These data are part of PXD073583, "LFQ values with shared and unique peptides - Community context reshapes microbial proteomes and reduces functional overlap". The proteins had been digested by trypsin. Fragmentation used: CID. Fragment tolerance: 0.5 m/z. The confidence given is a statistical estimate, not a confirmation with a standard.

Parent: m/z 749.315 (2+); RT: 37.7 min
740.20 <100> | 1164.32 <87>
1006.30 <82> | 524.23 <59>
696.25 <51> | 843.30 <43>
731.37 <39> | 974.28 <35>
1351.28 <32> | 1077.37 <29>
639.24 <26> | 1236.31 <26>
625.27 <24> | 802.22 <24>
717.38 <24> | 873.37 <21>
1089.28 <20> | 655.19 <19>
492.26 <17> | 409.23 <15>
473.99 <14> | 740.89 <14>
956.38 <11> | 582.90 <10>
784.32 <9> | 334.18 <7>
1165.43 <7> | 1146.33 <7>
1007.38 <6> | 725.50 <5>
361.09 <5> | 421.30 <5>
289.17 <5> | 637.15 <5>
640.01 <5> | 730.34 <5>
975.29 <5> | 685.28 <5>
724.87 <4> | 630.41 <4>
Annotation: 409.23 [y3], 524.23 [y4], 625.27 [y5], 696.25 [y6], 843.30 [y7], 1006.30 [y8], 1077.37 [y9], 1164.32 [y10], 582.90 [y10^2+], 639.24 [y11^2+], 334.18 [b3], 421.30 [b4], 492.26 [b5], 655.19 [b6], 802.22 [b7], 873.37 [b8], 974.28 [b9], 1089.28 [b10], 1236.31 [b11], 1351.28 [b12], 1146.33 [y10-18], 630.41 [y11-18^2+], 473.99 [b5-18], 637.15 [b6-18], 784.32 [b7-18], 956.38 [b9-18], 740.20 [prec-18^2+], 975.29 [b9 isotope], 1007.38 [y8 isotope], 1165.43 [y10 isotope]
Candidate: GYISAYM(ox)ATDM(ox)DK - 99%
PTMs: oxidation on M7 and oxidation on M11
Molecular formula: C63H96N14O24S2
Calculated monoisotopic mass: 1496.6163 Da
Matched intensity: 88%
From protein: Chaperonin GroEL (groEL, A0A1M5YVS5)
Residues: 196-208
Protein's organism: Butyrivibrio fibrisolvens
Precursor neutral mass: 1496.615 Da